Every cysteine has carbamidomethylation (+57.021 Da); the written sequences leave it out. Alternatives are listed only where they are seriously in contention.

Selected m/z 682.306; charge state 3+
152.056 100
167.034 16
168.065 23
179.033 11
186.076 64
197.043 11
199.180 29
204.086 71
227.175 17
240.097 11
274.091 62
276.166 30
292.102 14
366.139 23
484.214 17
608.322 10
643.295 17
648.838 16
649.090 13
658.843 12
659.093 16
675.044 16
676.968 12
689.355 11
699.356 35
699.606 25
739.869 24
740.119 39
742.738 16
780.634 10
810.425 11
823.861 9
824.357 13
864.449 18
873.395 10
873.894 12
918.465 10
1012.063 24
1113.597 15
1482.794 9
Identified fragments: y5 = 643.295, y13 2+ = 823.861, y13 2+ isotope = 824.357, y14 2+ = 873.395, y14 2+ isotope = 873.894
Proposed peptides: {"NGQVCFSTQDHKPCNPR": "60%"}
Neutral mass: 2043.896 Da

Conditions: The sample was digested using trypsin. Fragmented using HCD.